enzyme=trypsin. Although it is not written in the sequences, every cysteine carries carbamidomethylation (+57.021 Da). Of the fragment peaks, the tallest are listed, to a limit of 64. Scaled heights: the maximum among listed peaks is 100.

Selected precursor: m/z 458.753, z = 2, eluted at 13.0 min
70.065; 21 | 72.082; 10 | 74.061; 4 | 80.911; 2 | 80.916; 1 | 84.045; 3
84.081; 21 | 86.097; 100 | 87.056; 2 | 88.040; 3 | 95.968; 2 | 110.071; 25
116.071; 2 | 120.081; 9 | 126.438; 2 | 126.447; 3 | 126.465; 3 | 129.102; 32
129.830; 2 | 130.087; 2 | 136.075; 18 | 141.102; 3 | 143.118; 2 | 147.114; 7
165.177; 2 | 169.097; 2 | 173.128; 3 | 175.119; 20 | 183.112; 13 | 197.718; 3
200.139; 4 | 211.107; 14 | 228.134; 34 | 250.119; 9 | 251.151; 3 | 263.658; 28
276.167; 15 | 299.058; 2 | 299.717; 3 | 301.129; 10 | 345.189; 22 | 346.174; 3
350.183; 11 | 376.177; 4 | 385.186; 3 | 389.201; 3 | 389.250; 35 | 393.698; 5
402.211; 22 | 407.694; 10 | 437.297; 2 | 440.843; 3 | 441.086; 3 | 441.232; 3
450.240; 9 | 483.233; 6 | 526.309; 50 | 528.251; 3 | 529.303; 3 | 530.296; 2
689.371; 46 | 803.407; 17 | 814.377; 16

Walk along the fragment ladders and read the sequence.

The precursor has m/z 458.753 and charge 2+, which gives a neutral mass of 915.491 Da.

y series, read from the C-terminus, starting from water plus a proton (19.018):
y1 175.119: +156.101 = R
y2 276.167: +101.048 = T
y3 389.250: +113.083 = L/I
y4 526.309: +137.059 = H
y5 689.371: +163.062 = Y
y6 803.407: +114.036 = N
Between the last y ion and the whole peptide (MH+): 113.09 = L/I

We read the b series from the N-terminus, starting from a proton (1.007):
b2 228.134: +227.127 = a mass that would fit A + R, or L/I + N, or Q + V
b4 528.251: +300.117 = a mass that would fit H + Y, or N + W
From the last b ion to the whole peptide (MH+ - H2O): 370.24 = a gap, left open

Peptide match LNYHLTR; calc. mass 915.493 Da. The ladders do not distinguish L from I.

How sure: 99%
Labelled peaks: immonium L/I = 86.10; y4 = 526.31; y5 = 689.37; y3 = 389.25; b2 = 228.13; y4²⁺ = 263.66; immonium H = 110.07; y6²⁺ = 402.21; y5²⁺ = 345.19; y1 = 175.12; immonium Y = 136.08; y6 = 803.41; y2 = 276.17; b2-NH3 = 211.11; internal-YH = 301.13; parent-NH3²⁺ = 450.24; y6-NH3²⁺ = 393.70; immonium T = 74.06; a2 = 200.14; b4 = 528.25; internal-HL = 251.15; immonium N = 87.06